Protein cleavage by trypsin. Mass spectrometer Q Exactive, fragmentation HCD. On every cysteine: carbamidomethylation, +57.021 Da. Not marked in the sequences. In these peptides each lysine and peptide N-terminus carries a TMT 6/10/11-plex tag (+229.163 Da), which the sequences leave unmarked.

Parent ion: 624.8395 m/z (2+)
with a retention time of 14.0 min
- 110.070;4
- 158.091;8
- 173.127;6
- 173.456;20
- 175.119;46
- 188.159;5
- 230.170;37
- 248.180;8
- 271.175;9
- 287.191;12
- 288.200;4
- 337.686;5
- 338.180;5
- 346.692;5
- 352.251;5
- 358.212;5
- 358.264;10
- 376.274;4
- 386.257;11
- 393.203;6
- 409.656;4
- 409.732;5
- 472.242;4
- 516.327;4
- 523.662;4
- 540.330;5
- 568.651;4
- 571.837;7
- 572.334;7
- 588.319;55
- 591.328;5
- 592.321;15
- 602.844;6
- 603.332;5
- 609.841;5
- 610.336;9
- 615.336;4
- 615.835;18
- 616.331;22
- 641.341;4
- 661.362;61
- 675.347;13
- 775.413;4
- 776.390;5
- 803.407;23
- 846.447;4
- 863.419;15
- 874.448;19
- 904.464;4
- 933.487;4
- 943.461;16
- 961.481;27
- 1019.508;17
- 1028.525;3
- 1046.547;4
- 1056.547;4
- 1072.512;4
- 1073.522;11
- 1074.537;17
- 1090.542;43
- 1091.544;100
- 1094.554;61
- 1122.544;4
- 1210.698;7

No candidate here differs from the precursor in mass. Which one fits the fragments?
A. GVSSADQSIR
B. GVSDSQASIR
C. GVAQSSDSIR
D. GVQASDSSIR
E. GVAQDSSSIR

Candidate B, GVSDSQASIR.

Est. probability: 99%
Ion assignments: 158.091 y1-NH3, 175.119 y1, 230.170 cleaved tag, 271.175 y2-NH3, 287.191 b1, 288.200 y2, 358.212 y3-NH3, 358.264 a2, 386.257 b2, 588.319 b4, 615.835 p-H2O^2, 616.331 p-NH3^2, 661.362 y6, 675.347 b5, 775.413 a6, 776.390 y7, 803.407 b6, 846.447 a7, 863.419 y8, 874.448 b7, 933.487 a8, 943.461 b8-H2O, 961.481 b8, 1056.547 b9-H2O